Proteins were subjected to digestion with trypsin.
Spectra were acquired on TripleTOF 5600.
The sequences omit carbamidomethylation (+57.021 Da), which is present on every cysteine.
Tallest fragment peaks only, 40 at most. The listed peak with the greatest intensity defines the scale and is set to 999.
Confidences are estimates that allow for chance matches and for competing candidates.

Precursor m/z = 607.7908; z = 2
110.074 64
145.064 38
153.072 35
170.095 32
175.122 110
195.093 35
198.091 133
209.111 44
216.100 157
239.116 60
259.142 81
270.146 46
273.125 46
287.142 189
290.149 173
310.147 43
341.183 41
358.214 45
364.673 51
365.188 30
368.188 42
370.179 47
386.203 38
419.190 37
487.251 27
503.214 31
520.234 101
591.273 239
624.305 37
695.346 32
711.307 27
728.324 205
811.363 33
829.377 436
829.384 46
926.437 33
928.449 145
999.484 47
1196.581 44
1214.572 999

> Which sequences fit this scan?
GSAAVTHATEDR
Reliability: very high, 99%

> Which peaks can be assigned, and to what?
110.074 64 immonium H
145.064 38 b2
153.072 35 ?
170.095 32 ?
175.122 110 y1
195.093 35 ?
198.091 133 b3-18
209.111 44 ?
216.100 157 b3
239.116 60 int. TH
259.142 81 ?
270.146 46 ?
273.125 46 y2-17
287.142 189 ?
290.149 173 y2
310.147 43 ?
341.183 41 ?
358.214 45 ?
364.673 51 y6^2
365.188 30 ?
368.188 42 b5-18
370.179 47 ?
386.203 38 b5
419.190 37 y3
487.251 27 b6
503.214 31 y4-17
520.234 101 y4
591.273 239 y5
624.305 37 b7
695.346 32 b8
711.307 27 y6-17
728.324 205 y6
811.363 33 y7-18
829.377 436 y7
829.384 46 ?
926.437 33 ?
928.449 145 y8
999.484 47 y9
1196.581 44 ?
1214.572 999 parent